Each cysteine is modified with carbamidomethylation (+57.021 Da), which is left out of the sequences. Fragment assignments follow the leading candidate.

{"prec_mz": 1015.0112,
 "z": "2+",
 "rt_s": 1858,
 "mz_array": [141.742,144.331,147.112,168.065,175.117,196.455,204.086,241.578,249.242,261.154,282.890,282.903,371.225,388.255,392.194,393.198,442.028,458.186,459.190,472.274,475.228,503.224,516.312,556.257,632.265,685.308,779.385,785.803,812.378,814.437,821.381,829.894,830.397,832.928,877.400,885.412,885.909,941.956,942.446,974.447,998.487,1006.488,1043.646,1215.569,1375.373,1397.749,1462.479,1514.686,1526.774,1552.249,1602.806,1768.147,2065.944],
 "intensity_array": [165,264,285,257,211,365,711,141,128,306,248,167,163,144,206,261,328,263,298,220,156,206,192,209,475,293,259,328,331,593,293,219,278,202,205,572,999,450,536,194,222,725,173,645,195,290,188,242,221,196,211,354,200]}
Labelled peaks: 147.112 [y1], 388.255 [y3], 516.312 [y4], 814.437 [y7], 1397.749 [y12], 1526.774 [y13], 503.224 [b4], 632.265 [b5], 1215.569 [b10], 821.381 [b14++], 885.412 [b15++], 941.956 [b16++], 371.225 [y3-NH3], 812.378 [b14-H2O++], 475.228 [a4], 1006.488 [parent-NH3++], 885.909 [b15++ M+1]
Peptide: TTYHEGLRQEPSNQQLK (prob. 0.90)
PTMs: none
Molecular formula: C86H137N27O30
Calculated monoisotopic mass: 2028.0025 Da
Precursor mass error: +2.7 ppm
Matched intensity: 42%
Bond coverage: 7 of 16
Source protein: Stress-induced-phosphoprotein 1 (STIP1, A0A671U2K8)
Protein's organism: Sparus aurata
Observed mass: 2028.008 Da
Order taken from the database: T1-H4, G6-E10, P11-N13

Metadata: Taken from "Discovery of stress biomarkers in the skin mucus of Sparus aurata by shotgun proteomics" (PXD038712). Derived from Sparus aurata. The enzyme used for digestion was trypsin. The measurements were made on Q Exactive.